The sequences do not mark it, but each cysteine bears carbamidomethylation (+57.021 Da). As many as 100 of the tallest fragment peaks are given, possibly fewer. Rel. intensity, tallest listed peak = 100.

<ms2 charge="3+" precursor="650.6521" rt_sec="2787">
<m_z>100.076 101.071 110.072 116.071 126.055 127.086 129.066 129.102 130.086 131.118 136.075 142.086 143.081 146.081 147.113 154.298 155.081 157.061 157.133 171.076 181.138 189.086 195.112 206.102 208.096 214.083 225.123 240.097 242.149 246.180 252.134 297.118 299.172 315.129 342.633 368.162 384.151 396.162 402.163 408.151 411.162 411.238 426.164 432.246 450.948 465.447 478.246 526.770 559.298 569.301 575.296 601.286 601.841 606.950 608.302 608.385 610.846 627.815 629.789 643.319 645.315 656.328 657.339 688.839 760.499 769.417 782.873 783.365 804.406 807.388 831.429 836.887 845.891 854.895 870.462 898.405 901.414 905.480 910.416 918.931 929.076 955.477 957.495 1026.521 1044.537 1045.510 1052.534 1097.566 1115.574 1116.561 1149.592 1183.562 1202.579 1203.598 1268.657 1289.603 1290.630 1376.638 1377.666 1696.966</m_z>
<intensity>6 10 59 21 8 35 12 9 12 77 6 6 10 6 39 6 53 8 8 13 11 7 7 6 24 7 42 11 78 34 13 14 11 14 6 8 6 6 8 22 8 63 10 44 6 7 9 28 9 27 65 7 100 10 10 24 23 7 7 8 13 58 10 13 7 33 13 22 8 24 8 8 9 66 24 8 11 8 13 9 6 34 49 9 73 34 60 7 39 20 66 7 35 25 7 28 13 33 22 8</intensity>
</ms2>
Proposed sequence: IQGSSTSSSASSTLSHGEVK [0.99]
Modified residues: none; Molecular formula: C78H132N24O34; Error: +0.4 ppm; Explained intensity: 40%; Source protein: Disco-interacting protein 2 homolog B (DIP2B, Q9P265); Order not fixed by the main ion series: S5-T6, G17-E18
Marked peaks: 242.149 -> b(2), 1044.537 -> y(10), 854.895 -> y(18)++, 110.072 -> H immonium, 656.328 -> y(6), 957.495 -> y(9), 432.246 -> y(4), 225.123 -> b(2)-NH3, 147.113 -> y(1), 1115.574 -> y(11), 1202.579 -> y(12), 246.180 -> y(2), 769.417 -> y(7), 1376.638 -> y(14), 569.301 -> y(5), 870.462 -> y(8), 645.315 -> y(13)++, 688.839 -> y(14)++, 910.416 -> y(19)-NH3++, 782.873 -> y(16)++, 130.086 -> y(1)-NH3, 299.172 -> b(3), 101.071 -> Q immonium, 1026.521 -> y(10)-H2O, 129.102 -> y(1)-H2O, 918.931 -> y(19)++, 845.891 -> y(18)-H2O++, 411.162 -> int. SHGE, 1097.566 -> y(11)-H2O

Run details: The biological material was derived from Homo sapiens. Conditions of this sample: material: cultured cells; method: SILAC triplex (light, medium, heavy), Q Exactive HCD DDA; mixed cell types: embryonic stem cells, embryonic stem cell-derived MSC, bone marrow-derived MSC; extract: nuclear protein fraction; fraction: 8. Ion dissociation was performed by HCD.